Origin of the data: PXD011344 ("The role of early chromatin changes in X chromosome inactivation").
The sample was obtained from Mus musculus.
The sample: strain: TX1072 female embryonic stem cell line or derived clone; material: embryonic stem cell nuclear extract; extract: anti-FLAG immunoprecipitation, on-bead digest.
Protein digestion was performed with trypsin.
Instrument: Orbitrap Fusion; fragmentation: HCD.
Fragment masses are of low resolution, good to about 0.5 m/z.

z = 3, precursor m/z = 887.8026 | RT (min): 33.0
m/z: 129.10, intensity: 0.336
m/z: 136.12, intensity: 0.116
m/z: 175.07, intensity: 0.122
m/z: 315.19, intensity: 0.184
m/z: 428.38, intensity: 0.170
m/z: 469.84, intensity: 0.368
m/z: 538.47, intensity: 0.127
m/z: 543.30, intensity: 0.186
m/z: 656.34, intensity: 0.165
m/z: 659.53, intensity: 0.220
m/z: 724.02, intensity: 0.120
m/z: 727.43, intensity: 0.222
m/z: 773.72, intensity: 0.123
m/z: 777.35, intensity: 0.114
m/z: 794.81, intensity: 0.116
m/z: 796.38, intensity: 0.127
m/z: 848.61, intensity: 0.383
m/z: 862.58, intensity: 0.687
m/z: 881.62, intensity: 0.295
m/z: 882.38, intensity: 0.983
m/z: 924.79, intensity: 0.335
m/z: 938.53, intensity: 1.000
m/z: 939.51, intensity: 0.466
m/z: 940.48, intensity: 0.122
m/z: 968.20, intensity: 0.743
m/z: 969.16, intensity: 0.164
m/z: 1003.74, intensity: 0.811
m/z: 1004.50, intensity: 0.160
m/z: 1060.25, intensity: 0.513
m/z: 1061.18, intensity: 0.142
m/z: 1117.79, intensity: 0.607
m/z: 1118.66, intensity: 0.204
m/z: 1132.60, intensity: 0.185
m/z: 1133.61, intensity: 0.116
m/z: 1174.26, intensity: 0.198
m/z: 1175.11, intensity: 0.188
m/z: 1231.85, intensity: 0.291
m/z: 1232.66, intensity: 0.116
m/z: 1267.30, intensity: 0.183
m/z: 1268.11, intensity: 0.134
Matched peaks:
175.07 y1
938.53 y8
469.84 y8^2
538.47 y9^2
1132.60 y10
659.53 y12^2
724.02 y13^2
773.72 y14^2
924.79 y18^2
968.20 y19^2
1003.74 y20^2
1060.25 y21^2
1117.79 y22^2
1174.26 y23^2
1231.85 y24^2
1267.30 y25^2
315.19 b3
428.38 b4
543.30 b5
656.34 b6
727.43 b7
862.58 b18^2
796.38 b8-H2O
939.51 y8 13C
1133.61 y10 13C
Sequences that fit:
  KADIDLASGSSAVEGKGHPPTQILNR, probability 0.99
Theoretical neutral mass: 2660.3882 Da | Mass error: -0.8 ppm | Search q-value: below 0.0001 | Precursor neutral mass: 2660.386 Da | Order not shown by the fragments: G9-A12, G15-K16, P19-N25